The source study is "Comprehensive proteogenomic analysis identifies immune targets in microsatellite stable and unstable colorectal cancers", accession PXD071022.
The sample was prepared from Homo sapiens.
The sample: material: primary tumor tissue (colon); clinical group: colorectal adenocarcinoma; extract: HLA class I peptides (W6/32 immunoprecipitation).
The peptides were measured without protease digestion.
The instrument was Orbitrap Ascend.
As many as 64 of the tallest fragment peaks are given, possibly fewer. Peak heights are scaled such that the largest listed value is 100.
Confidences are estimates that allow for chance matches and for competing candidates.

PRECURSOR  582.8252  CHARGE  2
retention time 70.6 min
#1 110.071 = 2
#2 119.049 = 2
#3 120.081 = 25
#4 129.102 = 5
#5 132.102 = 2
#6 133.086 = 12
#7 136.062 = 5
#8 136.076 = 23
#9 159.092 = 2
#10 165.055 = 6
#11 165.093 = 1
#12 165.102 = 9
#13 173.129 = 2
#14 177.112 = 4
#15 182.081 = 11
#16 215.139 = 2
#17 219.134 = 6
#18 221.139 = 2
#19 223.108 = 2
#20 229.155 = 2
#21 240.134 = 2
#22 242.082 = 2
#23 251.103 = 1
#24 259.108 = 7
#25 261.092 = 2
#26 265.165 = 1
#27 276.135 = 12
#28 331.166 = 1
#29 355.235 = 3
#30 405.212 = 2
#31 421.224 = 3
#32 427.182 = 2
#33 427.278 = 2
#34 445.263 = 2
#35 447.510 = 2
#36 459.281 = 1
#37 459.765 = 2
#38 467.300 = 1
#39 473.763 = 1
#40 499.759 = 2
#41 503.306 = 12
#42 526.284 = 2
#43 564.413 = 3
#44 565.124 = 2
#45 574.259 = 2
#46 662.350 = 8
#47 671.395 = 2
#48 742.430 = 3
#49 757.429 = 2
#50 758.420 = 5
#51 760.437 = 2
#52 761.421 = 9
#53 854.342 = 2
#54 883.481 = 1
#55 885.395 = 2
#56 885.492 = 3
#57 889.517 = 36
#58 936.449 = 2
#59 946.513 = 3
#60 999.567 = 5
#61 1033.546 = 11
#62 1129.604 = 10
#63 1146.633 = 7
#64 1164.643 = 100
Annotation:
y1 +L	132.102
y2 +S	219.134
y3 +W	405.212
y5 +KE	662.350
y6 +V	761.421
y7 +K	889.517
y7++	445.263
b2 +FQ	276.135
b4 +KV	503.306
b6 +KE	760.437
b7 +W	946.513
b7++	473.763
b8 +S	1033.546
y8-H2O	999.567
b2-NH3	259.108
b6-H2O	742.430
prec	1164.643
immonium F	120.081
immonium W	159.092
Possible identities:
#1 FQKVKEWSL (high, 99%)
Calculated mass: 1163.6339 Da; Precursor error: +1.7 ppm; Intensity explained: 61%; Measured neutral mass: 1163.636 Da